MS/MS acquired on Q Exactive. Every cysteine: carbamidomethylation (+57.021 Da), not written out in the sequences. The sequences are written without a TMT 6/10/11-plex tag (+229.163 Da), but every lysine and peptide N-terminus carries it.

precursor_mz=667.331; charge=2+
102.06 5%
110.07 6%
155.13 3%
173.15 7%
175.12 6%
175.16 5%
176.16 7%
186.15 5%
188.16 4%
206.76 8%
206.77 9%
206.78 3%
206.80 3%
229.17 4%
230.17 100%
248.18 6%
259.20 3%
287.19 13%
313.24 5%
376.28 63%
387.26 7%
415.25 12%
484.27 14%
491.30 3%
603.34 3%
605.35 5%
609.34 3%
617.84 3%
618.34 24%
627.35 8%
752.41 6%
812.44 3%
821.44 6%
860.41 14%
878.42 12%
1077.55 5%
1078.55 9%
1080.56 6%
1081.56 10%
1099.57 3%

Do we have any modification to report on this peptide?
Yes. Modification list: phosphorylation on S3.

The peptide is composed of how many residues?
It has 7 residues.

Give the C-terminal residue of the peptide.
Lysine, written K.

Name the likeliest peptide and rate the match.
* GQS(ph)FNDK (almost certain, 99%)

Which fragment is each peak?
y1 +K = 376.28, y2 +D = 491.30, y3 +N = 605.35, y4 +F = 752.41, b1 +G = 287.19, b2 +Q = 415.25, y5-H3PO4 = 821.44, b3-H3PO4 = 484.27, b6-H3PO4 = 860.41, a1 = 259.20, a2 = 387.26, p-H3PO4++ = 618.34, cleaved tag = 230.17

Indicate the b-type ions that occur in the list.
b1 and b2.